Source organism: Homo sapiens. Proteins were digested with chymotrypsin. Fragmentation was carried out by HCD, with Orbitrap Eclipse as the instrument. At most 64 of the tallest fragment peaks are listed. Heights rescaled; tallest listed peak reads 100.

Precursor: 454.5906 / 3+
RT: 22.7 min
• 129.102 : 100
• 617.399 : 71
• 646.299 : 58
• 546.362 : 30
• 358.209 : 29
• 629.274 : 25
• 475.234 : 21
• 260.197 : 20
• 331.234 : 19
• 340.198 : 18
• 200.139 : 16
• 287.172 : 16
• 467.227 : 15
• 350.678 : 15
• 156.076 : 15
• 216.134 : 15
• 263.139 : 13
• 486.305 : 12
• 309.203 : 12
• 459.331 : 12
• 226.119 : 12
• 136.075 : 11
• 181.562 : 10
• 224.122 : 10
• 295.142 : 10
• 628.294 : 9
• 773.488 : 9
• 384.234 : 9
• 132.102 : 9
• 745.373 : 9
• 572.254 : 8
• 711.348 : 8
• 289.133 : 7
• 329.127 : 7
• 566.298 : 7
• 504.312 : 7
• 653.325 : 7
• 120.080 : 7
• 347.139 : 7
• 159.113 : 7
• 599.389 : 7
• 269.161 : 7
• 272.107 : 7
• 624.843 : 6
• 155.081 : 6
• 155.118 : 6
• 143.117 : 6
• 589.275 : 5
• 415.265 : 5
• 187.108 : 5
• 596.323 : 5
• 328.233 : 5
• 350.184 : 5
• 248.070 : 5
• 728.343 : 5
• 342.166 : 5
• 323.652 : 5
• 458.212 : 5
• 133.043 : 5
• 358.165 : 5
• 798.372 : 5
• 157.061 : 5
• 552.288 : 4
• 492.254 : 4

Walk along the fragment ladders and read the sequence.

Precursor (3+) at m/z 454.5906: neutral mass 1360.750 Da.

From the C-terminus, the y series, with water plus one proton (19.018) as its origin:
y1 132.102: +113.084 = L/I
y2 260.197: +128.095 = K
y3 331.234: +71.037 = A
y4 459.331: +128.097 = K
y5 546.362: +87.031 = S
y6 617.399: +71.037 = A
y(n) 773.488: +156.089 = perhaps R, or G + V (order unknown)
MH+ minus the last y ion: 588.27 = a stretch that the mass alone does not identify

b series (read from the N-terminus; start 1.007, a proton):
b2 289.133: +288.126 = perhaps C(+57.02) + K (order unknown)
b4 475.234: +186.101 = perhaps S + V (order unknown)
b5 589.275: +114.041 = N
b6 646.299: +57.024 = G
b7 745.373: +99.074 = V

These singly charged ions give only part of the sequence: [gap 288.126][gap 186.101]NGVASKAKL. Each L may be isoleucine.

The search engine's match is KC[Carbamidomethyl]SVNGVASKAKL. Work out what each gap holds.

288.126: KC[Carbamidomethyl], 288.126 by calculation
186.101: SV, 186.100 by calculation
Whole peptide: calculated 1360.750 Da, measured 1360.750.

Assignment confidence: almost certain
Annotation: y1 = 132.102, imm. C(cam) = 133.043, internal-SV-CO = 159.113, internal-SV = 187.108, internal-KA = 200.139, internal-SK = 216.134, internal-C[Carbamidomethyl]S = 248.070, y2 = 260.197, internal-ASK-H2O = 269.161, b2-NH3 = 272.107, internal-ASK = 287.172, b2 = 289.133, b5^2 = 295.142, y6^2 = 309.203, b6^2 = 323.652, internal-KAK = 328.233, internal-C[Carbamidomethyl]SV-H2O = 329.127, y3 = 331.234, internal-C[Carbamidomethyl]SV = 347.139, internal-ASKA = 358.209, internal-SKAK = 415.265, b4-NH3 = 458.212, y4 = 459.331, b4 = 475.234, y5 = 546.362, b5-NH3 = 572.254, b5 = 589.275, y6-H2O = 599.389, y6 = 617.399, b6-H2O = 628.294, b6-NH3 = 629.274, b6 = 646.299, b7-NH3 = 728.343, b7 = 745.373, y8 = 773.488